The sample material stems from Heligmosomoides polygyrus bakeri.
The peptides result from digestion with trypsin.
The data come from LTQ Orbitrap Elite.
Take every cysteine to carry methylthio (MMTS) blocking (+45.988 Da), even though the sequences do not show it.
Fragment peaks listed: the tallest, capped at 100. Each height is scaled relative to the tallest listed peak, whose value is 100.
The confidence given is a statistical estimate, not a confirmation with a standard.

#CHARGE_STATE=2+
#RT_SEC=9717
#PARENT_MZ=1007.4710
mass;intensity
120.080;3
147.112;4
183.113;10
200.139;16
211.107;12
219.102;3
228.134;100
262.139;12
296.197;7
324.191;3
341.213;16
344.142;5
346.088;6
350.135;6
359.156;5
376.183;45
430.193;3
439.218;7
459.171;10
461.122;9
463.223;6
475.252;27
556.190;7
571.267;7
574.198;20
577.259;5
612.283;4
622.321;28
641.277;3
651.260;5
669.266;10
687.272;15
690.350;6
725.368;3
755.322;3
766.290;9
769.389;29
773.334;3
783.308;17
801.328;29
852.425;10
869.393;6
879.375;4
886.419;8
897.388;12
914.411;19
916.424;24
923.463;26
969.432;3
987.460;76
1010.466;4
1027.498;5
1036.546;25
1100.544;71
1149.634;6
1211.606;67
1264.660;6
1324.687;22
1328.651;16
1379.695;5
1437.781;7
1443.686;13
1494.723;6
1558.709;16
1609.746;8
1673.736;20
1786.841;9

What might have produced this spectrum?
LNLDDDDIIAM[+15.9949]FFVNDK
How sure: fairly high, 90%

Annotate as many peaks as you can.
120.080 [immonium F] | 147.112 [y1] | 200.139 [a2] | 211.107 [b2-NH3] | 228.134 [b2] | 262.139 [y2] | 324.191 [b3-NH3] | 346.088 [internal DDD] | 359.156 [y3-NH3] | 376.183 [y3] | 439.218 [b4-NH3] | 459.171 [internal LDDD] | 475.252 [y4] | 571.267 [b5] | 622.321 [y5] | 669.266 [b6-NH3] | 769.389 [y6] | 773.334 [a7] | 783.308 [b7-H2O] | 801.328 [b7] | 852.425 [y7-CH4SO] | 886.419 [a8] | 897.388 [b8-NH3] | 914.411 [b8] | 916.424 [y7] | 923.463 [y8-CH4SO] | 987.460 [y8] | 1010.466 [b9-NH3] | 1027.498 [b9] | 1036.546 [y9-CH4SO] | 1100.544 [y9] | 1149.634 [y10-CH4SO] | 1264.660 [y11-CH4SO] | 1328.651 [y11] | 1443.686 [y12] | 1558.709 [y13] | 1609.746 [y14-CH4SO] | 1673.736 [y14] | 1786.841 [y15]